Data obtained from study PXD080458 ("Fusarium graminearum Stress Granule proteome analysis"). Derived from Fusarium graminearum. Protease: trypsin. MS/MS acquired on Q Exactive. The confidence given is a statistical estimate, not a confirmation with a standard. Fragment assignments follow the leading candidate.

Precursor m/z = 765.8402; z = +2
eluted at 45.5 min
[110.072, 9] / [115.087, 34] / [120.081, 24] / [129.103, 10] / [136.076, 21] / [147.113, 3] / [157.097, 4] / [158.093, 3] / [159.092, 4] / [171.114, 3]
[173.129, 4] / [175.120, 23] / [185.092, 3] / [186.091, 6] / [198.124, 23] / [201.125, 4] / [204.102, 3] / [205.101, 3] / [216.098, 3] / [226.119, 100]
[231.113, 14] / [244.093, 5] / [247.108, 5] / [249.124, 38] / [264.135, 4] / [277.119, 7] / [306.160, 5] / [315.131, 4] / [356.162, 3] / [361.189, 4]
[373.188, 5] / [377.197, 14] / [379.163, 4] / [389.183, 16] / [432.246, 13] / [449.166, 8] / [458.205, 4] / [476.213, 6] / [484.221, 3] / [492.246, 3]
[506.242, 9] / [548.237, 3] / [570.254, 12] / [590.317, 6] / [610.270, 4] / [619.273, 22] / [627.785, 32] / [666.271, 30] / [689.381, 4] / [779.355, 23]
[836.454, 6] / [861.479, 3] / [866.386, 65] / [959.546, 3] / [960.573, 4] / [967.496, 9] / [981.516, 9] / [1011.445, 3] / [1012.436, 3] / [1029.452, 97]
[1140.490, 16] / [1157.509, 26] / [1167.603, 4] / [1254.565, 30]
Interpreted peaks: y1 +R 175.12, y2 +M 306.16, y3 +A 377.20, y4 +E 506.24, y5 +C[Carbamidomethyl] 666.27, y6 +L 779.36, y7 +S 866.39, y8 +Y 1029.45, y9 +Q 1157.51, y10 +P 1254.57, y10++ 627.79, b2 +EF 277.12, y1-NH3 158.09, y8-H2O 1011.45, y9-NH3 1140.49, y9-H2O++ 570.25, y10-NH3++ 619.27, b3-H2O 356.16, b4-H2O 484.22, a2 249.12, internal-SL-CO 173.13, internal-PQ-CO 198.12, internal-SL 201.13, internal-PQ 226.12, internal-FPQ 373.19, internal-QYS 379.16, internal-PQY 389.18, internal-PQYS 476.21, internal-QYSL 492.25, imm. F 120.08, imm. Y 136.08
Candidates:
1) EFPQYSLC[Carbamidomethyl]EAMR, almost certain, 99%
Chemical formula: C66H99N17O21S2 | Residues whose order the peaks leave open: E1-F2